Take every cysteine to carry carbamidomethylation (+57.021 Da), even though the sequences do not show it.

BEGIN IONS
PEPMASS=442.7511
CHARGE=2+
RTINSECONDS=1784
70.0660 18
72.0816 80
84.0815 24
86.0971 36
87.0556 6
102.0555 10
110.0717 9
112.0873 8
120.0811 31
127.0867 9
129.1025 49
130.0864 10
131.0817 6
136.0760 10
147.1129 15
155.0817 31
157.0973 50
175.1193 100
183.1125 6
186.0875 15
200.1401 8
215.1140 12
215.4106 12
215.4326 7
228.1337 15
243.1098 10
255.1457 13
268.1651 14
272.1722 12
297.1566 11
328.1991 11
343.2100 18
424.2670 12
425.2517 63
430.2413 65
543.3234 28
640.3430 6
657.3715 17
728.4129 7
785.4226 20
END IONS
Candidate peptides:
1. VGANLSAPR | 99%
Modifications: none; Elemental formula: C37H65N13O12; Calculated monoisotopic mass: 883.4876 Da; Explained intensity: 66%; Backbone bonds with an ion: 8 of 8; From protein: Myosin motor domain-containing protein (Esi_0021_0069, D7FR52); Position in protein: 852-860; Protein's organism: Ectocarpus siliculosus; Measured neutral mass: 883.488 Da; Order not fixed by the main ion series: none
Annotated peaks: immonium P 70.0660; immonium V 72.0816; immonium L/I 86.0971; immonium N 87.0556; immonium R-NH3 112.0873; a2 129.1025; b2 157.0973; y1 175.1193; internal AN 186.0875; a3 200.1401; b3 228.1337; internal GAN 243.1098; y2-NH3 255.1457; y2 272.1722; y3 343.2100; y4 430.2413; y5 543.3234; y6-NH3 640.3430; y6 657.3715; y7 728.4129; y8 785.4226

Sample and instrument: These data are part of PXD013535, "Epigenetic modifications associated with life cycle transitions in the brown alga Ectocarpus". The origin of the sample is Ectocarpus siliculosus. The proteins were cleaved with trypsin. Fragmentation: HCD; instrument: Q Exactive HF-X.